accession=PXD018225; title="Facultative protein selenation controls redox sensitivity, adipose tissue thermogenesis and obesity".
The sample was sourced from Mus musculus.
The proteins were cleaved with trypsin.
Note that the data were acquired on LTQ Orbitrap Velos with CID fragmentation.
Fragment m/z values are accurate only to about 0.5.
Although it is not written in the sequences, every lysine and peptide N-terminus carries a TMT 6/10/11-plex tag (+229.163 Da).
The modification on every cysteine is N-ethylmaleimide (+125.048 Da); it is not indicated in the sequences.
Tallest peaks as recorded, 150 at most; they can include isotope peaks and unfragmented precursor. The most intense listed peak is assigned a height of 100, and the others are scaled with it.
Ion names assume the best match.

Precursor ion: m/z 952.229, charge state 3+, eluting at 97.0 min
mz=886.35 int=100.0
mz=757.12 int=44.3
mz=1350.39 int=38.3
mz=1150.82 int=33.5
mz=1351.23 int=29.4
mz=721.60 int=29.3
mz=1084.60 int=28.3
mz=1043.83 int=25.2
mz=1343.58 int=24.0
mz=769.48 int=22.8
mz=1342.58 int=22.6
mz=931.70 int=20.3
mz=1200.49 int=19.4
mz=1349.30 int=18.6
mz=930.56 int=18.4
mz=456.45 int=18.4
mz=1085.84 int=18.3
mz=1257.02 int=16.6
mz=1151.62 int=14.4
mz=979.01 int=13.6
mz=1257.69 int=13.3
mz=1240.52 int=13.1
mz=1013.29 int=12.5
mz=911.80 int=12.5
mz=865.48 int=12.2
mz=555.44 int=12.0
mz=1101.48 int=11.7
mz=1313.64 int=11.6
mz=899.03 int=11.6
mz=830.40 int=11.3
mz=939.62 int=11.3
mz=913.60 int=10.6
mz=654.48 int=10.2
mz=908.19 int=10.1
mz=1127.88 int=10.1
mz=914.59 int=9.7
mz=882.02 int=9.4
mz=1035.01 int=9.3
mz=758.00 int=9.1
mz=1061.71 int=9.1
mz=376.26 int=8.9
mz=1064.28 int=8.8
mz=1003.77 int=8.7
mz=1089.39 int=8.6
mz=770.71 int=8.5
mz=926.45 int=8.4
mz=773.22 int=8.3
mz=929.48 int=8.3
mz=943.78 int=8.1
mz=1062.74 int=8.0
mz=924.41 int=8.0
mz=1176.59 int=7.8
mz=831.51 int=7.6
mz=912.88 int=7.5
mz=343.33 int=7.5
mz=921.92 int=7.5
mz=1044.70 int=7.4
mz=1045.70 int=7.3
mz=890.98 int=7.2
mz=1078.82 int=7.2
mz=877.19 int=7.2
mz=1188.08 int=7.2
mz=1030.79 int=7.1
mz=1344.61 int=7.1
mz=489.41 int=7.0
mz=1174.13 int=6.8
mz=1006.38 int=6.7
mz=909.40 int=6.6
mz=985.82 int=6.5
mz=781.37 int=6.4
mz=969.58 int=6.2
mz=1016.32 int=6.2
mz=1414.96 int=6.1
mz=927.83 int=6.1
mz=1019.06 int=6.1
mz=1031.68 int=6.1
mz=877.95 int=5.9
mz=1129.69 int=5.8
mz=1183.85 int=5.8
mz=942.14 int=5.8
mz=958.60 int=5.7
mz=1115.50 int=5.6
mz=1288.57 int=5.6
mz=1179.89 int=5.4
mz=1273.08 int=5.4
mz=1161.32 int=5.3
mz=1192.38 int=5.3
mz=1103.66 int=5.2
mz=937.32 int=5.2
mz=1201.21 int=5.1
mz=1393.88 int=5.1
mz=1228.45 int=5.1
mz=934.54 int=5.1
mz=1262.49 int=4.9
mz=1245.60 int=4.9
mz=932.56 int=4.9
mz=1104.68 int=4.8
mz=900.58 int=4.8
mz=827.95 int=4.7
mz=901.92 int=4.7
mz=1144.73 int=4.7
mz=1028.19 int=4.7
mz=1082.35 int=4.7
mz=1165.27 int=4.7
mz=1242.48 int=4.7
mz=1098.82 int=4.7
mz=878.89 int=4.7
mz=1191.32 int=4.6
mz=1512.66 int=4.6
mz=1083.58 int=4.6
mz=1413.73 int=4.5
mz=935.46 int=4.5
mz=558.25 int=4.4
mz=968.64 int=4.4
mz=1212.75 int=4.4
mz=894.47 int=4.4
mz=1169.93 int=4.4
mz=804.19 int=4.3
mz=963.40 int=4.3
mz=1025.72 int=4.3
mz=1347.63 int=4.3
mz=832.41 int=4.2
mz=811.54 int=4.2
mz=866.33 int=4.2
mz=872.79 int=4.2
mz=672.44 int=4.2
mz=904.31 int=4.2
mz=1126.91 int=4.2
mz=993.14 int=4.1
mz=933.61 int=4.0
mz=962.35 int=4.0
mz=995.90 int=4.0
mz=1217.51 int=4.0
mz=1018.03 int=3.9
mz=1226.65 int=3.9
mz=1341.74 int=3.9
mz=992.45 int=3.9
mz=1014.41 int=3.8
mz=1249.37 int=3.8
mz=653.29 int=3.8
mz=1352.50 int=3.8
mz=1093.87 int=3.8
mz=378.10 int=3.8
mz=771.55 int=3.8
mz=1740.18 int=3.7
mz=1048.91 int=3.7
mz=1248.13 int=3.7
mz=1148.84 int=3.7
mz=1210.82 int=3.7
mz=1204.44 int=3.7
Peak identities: 376.26 y1 +K; 489.41 y2 +L; 830.40 y4 +CI; 931.70 y5 +T; 1144.73 y7 +NV; 1245.60 y8 +T; 1342.58 y9 +P; 1413.73 y10 +A; 886.35 y11^2 +K; 943.78 y12^2 +D; 979.01 y13^2 +A; 1043.83 y14^2 +E; 1101.48 y15^2 +D; 1150.82 y16^2 +V; 1200.49 y17^2 +V; 1257.02 y18^2 +L; 343.33 b1 +I; 456.45 b2 +L; 555.44 b3 +V; 654.48 b4 +V; 769.48 b5 +D; 969.58 b7 +EA; 1084.60 b8 +D; 721.60 b9^2 +K; 757.12 b10^2 +A; 1013.29 b15^2; 1240.52 b18^2 +CIL; 831.51 y4 13C; 932.56 y5 13C; 1343.58 y9 13C
Peptide call: ILVVDEADKAPTNVTCILK (99%)
Molecular formula: C120[13C]12H223N26[15N]3O37S
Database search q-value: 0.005
Protein's organism: Mus musculus
Cleavage: one end was not made by the enzyme